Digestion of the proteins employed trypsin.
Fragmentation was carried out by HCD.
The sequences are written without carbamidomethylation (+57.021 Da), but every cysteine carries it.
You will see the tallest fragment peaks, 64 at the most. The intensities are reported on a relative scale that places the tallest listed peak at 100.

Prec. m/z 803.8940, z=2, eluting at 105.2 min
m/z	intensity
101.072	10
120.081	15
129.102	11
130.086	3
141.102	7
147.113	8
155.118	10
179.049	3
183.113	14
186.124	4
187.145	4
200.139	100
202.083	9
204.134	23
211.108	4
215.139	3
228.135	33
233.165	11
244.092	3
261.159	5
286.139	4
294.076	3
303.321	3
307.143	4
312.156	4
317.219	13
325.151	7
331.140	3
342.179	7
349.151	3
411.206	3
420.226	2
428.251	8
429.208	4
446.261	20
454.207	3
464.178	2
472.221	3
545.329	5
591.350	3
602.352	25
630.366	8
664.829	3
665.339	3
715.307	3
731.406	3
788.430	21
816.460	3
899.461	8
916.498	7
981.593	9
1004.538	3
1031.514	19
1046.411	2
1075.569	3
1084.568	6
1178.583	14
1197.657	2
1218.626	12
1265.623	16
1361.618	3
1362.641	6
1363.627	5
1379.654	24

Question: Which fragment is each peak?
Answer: 200.139 a2; 228.135 b2; 602.352 y6; 1379.654 y12; 204.134 y2; 788.430 y7; 446.261 y4; 1031.514 y9; 1265.623 y11; 120.081 imm(F); 1178.583 y10; 317.219 y3; 129.102 y1-18; 101.072 imm(Q); 202.083 int NS; 147.113 y1; 899.461 y8-17; 428.251 y4-18; 342.179 b3; 325.151 b3-17; 916.498 y8; 1362.641 y12-17; 545.329 y5; 429.208 b4; 211.108 b2-17; 186.124 y2-18; 286.139 int GVE; 130.086 y1-17; 349.151 int NSF; 472.221 int WGVE; 331.140 int NSF-18; 244.092 int DQ; 464.178 int NSFD

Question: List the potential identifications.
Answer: NINSFDQWGVELGK (firm)

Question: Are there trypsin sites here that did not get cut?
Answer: It has none.